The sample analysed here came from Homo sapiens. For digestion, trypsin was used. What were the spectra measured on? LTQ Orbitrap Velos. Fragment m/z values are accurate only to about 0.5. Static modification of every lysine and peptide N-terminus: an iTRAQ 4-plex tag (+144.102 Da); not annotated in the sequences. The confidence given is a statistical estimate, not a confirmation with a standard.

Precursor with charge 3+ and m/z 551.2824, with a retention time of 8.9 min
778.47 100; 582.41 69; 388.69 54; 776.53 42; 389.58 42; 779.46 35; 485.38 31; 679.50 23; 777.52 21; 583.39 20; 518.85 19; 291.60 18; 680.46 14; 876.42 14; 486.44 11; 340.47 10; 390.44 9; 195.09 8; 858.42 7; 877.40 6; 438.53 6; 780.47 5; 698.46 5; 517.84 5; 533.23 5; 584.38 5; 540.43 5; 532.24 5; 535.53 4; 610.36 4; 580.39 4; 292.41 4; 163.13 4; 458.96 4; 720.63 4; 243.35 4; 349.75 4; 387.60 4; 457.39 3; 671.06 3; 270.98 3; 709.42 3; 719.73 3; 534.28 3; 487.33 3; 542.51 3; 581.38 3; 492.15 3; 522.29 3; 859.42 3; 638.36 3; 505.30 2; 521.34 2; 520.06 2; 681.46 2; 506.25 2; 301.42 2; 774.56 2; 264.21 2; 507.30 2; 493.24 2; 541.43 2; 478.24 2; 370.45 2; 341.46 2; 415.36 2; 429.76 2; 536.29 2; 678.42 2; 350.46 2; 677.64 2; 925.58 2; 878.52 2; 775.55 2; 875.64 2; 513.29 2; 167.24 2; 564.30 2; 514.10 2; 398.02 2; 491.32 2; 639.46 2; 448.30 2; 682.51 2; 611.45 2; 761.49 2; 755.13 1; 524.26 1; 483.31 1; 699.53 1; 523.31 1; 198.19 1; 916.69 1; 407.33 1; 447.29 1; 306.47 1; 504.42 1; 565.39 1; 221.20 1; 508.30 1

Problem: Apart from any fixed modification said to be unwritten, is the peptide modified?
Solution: Yes. To report: phosphorylation on T3 and phosphorylation on S5.

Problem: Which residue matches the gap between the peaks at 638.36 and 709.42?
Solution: Difference 71.06, in line with alanine (A) (residue mass 71.04).

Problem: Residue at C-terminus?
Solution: The residue is lysine (K).

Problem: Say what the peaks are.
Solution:
m/z 485.38: y3 +PPK
m/z 582.41: y4 +P
m/z 291.60: y4(2+)
m/z 679.50: y5 +P
m/z 340.47: y5(2+)
m/z 776.53: y6 +P
m/z 388.69: y6(2+)
m/z 457.39: b2 +RR
m/z 638.36: b3 +T[+79.9663]
m/z 709.42: b4 +A
m/z 876.42: b5 +S[+79.9663]
m/z 458.96: y8-H3PO4(2+)
m/z 540.43: b3-H3PO4
m/z 778.47: b5-H3PO4
m/z 858.42: b5-H2O
m/z 535.53: b8-H3PO4(2+)
m/z 610.36: a3
m/z 518.85: precursor-H3PO4(3+)
m/z 486.44: y3+i
m/z 541.43: b3-H3PO4+i
m/z 583.39: y4+i
m/z 777.52: y6+i
m/z 779.46: b5-H3PO4+i
m/z 877.40: b5+i

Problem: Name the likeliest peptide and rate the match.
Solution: RRT[+79.9663]AS[+79.9663]PPPPPK, probability 99%

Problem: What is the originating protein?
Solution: Serine/arginine repetitive matrix protein 1 (SRRM1, Q8IYB3), residues 612 to 622.

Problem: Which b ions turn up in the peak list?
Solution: b2, b3, b4 and b5.

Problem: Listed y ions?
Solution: y3, y4, y5 and y6.

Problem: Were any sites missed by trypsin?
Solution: The peptide has 2, after R1 and R2.